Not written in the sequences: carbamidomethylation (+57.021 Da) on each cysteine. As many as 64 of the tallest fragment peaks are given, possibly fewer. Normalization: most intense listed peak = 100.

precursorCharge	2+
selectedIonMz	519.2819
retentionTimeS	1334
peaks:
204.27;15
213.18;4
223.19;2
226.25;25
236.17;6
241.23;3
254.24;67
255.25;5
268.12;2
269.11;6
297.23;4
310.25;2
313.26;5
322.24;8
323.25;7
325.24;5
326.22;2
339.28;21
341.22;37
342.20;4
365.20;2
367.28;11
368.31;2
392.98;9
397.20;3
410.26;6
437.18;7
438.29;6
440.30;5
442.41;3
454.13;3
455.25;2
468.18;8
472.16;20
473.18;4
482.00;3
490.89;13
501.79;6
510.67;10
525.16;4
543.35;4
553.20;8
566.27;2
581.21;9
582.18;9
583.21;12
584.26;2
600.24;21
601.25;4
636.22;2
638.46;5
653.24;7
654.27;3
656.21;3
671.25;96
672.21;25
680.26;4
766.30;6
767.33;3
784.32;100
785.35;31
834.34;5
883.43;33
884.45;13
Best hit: GPVLAQMHGK 99%
Mods: none
Formula: C45H76N14O12S
Theoretical neutral mass: 1036.5488 Da
Precursor mass error: +0.4 ppm
Share of listed intensity explained: 76%
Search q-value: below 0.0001
Protein match: Pulcherriminic acid synthase (cypX, O34926)
Position in protein: 74-83
Taxon: Bacillus subtilis
Precursor neutral mass: 1036.549 Da
Stretches of unproven order: G9-K10
Peak annotations:
784.32 y7
671.25 y6
254.24 b3
341.22 y3
883.43 y8
785.35 y7 13C
226.25 a3
672.21 y6 13C
600.24 y5
339.28 a4
472.16 y4
204.27 y2
490.89 y9^2
884.45 y8 13C
583.21 y5-NH3
367.28 b4
392.98 y7^2
236.17 b3-H2O
834.34 b8
601.25 y5 13C
680.26 b7-NH3
473.18 y4 13C
454.13 y4-H2O
566.27 b6
584.26 y5-NH3 13C
368.31 b4 13C

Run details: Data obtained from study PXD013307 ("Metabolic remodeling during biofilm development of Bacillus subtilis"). The sample derives from Bacillus subtilis subsp. subtilis NCIB 3610 = ATCC 6051 = DSM 10. Experimental condition: strain: NCIB 3610; material: pellicle biofilm cells; time: 28 h. enzyme=trypsin. Fragmentation was done with HCD. Fragments were measured at unit resolution, so match them within 0.5 m/z.